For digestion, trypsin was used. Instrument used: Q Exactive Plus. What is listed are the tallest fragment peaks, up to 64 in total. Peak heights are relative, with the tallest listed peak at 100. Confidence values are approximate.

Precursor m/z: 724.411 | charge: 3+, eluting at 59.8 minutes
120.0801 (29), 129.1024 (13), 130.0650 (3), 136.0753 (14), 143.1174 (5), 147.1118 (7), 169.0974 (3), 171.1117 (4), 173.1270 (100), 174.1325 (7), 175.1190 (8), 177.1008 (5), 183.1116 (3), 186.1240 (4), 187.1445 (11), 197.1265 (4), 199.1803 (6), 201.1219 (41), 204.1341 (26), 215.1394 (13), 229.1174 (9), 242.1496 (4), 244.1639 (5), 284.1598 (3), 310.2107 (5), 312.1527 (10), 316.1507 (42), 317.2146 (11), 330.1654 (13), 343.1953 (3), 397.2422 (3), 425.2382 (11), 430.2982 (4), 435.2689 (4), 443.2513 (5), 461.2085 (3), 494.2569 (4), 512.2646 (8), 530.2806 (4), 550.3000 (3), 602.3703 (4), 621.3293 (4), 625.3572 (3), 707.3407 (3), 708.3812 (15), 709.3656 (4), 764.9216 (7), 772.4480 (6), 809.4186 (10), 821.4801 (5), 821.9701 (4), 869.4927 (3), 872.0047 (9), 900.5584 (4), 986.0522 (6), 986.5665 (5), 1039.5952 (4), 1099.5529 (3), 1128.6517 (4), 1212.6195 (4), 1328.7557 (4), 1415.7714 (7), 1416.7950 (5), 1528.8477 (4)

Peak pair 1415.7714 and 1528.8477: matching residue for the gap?
The interval measures 113.0763 and matches leucine or isoleucine (L/I), residue mass 113.0841.

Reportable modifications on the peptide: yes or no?
No modifications to list.

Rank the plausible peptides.
SLDLTIISAEDLKDVQLIGK
Reliability: 99%
Next best: nothing close

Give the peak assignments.
y1 +K: 147.1118
y2 +G: 204.1341
y3 +I: 317.2146
y4 +L: 430.2982
y7 +DVQ: 772.4480
y8 +K: 900.5584
y10 +DL: 1128.6517
y12 +AE: 1328.7557
y13 +S: 1415.7714
y13(2+): 708.3812
y14 +I: 1528.8477
y14(2+): 764.9216
y15(2+) +I: 821.4801
y16(2+) +T: 872.0047
y18(2+) +DL: 986.0522
b2 +SL: 201.1219
b3 +D: 316.1507
b5 +LT: 530.2806
y1-H2O: 129.1024
y2-H2O: 186.1240
b2-H2O: 183.1116
b5-H2O: 512.2646
b6-H2O: 625.3572
a2: 173.1270
internal IG-CO: 143.1174
internal IG: 171.1117
internal LT-CO: 187.1445
internal LT-H2O: 197.1265
internal LT: 215.1394
internal LD: 229.1174
internal QL: 242.1496
internal DLT-H2O: 312.1527
internal DLT: 330.1654
internal KDV: 343.1953
internal LDLT: 443.2513
a2 13C: 174.1325

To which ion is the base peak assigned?
The peak at m/z 173.1270 belongs to a2, i.e. the first 2 residues (SL), charge 1+, minus CO.

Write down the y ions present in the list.
y1, y2, y3, y4, y7, y8, y10, y12, y13, y14, y15, y16 and y18.

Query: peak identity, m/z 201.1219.
Peak m/z 201.1219 -> b2: the first 2 residues (SL), charge 1+.

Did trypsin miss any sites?
1: after K13.